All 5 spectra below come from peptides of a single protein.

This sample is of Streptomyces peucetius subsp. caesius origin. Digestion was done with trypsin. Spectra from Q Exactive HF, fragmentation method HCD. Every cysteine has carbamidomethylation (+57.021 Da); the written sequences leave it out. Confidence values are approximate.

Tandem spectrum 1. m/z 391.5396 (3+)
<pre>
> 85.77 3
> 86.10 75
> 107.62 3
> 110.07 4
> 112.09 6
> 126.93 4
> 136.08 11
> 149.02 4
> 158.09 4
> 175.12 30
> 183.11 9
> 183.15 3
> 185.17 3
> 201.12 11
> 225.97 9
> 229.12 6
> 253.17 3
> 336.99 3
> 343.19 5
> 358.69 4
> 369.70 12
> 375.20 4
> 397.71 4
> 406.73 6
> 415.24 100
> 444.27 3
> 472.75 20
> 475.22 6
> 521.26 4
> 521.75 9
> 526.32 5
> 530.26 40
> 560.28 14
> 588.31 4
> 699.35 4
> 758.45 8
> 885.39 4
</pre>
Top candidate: LDDLRGQAER
Probability: 0.99
Close rivals: none
Fragment matches: 86.10 = immonium L/I | 112.09 = immonium R-NH3 | 158.09 = y1-NH3 | 175.12 = y1 | 201.12 = a2 | 229.12 = b2 | 358.69 = y6++ | 375.20 = y3 | 406.73 = y7-NH3++ | 415.24 = y7++ | 472.75 = y8++ | 521.26 = y9-H2O++ | 521.75 = y9-NH3++ | 530.26 = y9++ | 560.28 = y5 | 699.35 = y6-NH3

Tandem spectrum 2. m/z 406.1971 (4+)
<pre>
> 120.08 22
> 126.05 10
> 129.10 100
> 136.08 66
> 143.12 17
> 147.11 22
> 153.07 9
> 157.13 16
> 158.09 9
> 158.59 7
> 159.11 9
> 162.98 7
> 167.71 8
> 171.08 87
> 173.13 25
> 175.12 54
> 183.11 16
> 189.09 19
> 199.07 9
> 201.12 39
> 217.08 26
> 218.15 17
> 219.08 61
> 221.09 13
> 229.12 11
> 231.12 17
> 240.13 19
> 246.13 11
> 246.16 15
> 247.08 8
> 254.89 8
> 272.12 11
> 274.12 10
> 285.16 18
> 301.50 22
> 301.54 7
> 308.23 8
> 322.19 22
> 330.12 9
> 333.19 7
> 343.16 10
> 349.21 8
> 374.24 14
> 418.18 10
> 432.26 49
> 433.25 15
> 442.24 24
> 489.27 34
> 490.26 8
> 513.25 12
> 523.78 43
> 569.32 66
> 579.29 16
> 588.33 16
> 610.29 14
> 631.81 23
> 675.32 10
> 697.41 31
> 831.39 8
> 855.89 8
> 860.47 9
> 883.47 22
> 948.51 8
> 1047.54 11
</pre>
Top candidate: IDMSEYGEKHSVAR
Probability: 0.99
Close rivals: none
Fragment matches: 136.08 = immonium Y | 158.09 = y1-NH3 | 175.12 = y1 | 201.12 = a2 | 229.12 = b2 | 246.16 = y2 | 285.16 = y5++ | 349.21 = y6++ | 432.26 = y4 | 442.24 = y8++ | 523.78 = y9++ | 569.32 = y5 | 579.29 = y10-H2O++ | 631.81 = y11++ | 697.41 = y6 | 883.47 = y8

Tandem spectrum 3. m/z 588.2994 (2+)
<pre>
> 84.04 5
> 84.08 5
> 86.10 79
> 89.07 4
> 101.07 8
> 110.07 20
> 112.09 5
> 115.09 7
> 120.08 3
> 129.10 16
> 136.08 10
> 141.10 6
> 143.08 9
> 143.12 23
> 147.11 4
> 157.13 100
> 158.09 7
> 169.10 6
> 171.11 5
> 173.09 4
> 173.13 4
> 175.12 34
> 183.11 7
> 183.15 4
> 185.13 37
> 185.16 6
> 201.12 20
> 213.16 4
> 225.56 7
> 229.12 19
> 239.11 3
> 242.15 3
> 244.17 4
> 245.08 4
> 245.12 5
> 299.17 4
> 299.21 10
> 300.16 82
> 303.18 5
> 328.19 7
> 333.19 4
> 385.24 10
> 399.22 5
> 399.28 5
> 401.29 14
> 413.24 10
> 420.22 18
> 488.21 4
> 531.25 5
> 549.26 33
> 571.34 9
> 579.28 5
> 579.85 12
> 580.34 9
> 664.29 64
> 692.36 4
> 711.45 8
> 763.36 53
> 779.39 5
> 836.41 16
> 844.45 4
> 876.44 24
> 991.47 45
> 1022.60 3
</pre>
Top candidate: AIDLVDESASR
Probability: 0.99
Close rivals: none
Fragment matches: 84.04 = immonium E-H2O | 86.10 = immonium L/I | 112.09 = immonium R-NH3 | 157.13 = a2 | 158.09 = y1-NH3 | 175.12 = y1 | 185.13 = b2 | 185.16 = internal LV-CO | 201.12 = internal ID-CO | 213.16 = internal LV | 229.12 = internal ID | 245.08 = internal DE | 245.12 = y2-NH3 | 300.16 = b3 | 328.19 = internal DLV | 333.19 = y3 | 385.24 = a4 | 413.24 = b4 | 420.22 = y4 | 531.25 = y5-H2O | 549.26 = y5 | 664.29 = y6 | 763.36 = y7 | 876.44 = y8 | 991.47 = y9
Likely co-fragmented peptide: AAAQGSLAMMAR (2+, m/z 589.30): 143.08 = b2 | 579.28 = y5 | 692.36 = y6 | 779.39 = y7 | 836.41 = y8

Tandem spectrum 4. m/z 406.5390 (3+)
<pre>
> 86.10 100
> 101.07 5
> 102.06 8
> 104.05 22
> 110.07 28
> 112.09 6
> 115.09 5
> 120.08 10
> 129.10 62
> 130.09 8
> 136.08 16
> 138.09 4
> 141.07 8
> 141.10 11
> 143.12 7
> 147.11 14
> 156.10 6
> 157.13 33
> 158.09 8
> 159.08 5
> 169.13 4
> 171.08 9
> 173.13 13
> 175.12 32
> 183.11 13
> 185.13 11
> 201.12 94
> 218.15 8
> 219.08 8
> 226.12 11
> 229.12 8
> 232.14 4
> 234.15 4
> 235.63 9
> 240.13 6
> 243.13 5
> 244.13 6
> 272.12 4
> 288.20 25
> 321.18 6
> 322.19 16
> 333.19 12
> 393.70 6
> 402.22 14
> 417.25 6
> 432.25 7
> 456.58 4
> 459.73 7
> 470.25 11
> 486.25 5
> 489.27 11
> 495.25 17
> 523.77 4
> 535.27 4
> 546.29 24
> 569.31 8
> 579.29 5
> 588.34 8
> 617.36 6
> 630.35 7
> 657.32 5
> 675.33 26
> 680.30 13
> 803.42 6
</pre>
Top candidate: DLADKEEELR
Probability: 0.99
Close rivals: none
Fragment matches: 86.10 = immonium L/I | 102.06 = immonium E | 112.09 = immonium R-NH3 | 157.13 = internal LA-CO | 158.09 = y1-NH3 | 175.12 = y1 | 185.13 = internal LA | 201.12 = a2 | 229.12 = b2 | 244.13 = internal DK | 288.20 = y2 | 393.70 = y6-NH3++ | 402.22 = y6++ | 417.25 = y3 | 459.73 = y7++ | 486.25 = y8-H2O++ | 495.25 = y8++ | 546.29 = y4 | 657.32 = y5-H2O | 675.33 = y5 | 803.42 = y6

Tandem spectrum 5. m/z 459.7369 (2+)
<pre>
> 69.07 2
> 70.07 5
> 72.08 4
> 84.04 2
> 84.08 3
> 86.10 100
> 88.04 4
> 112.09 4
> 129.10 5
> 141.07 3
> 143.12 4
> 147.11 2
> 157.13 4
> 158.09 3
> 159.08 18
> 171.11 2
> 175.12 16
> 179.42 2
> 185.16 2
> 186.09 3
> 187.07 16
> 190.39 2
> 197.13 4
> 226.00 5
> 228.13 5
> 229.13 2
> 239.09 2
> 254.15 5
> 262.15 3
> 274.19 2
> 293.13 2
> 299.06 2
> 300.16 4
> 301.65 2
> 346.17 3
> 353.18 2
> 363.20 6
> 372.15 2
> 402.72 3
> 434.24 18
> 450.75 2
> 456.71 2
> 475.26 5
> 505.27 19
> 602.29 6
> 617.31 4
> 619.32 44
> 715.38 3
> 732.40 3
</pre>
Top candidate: DAINAATSR
Probability: 0.99
Close rivals: none
Fragment matches: 86.10 = immonium L/I | 88.04 = a1 | 112.09 = immonium R-NH3 | 158.09 = y1-NH3 | 159.08 = a2 | 175.12 = y1 | 186.09 = internal NA | 187.07 = b2 | 228.13 = internal IN | 262.15 = y2 | 300.16 = b3 | 346.17 = y3-NH3 | 363.20 = y3 | 434.24 = y4 | 505.27 = y5 | 602.29 = y6-NH3 | 619.32 = y6 | 732.40 = y7

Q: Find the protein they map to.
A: Chaperone protein ClpB (clpB, A0ABY6ILD4).

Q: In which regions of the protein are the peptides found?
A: DAINAATSR (11-19), AIDLVDESASR (392-402), DLADKEEELR (449-458), LDDLRGQAER (481-490), IDMSEYGEKHSVAR (638-651).

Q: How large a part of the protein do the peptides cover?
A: They cover 54 of 863 residues (6%).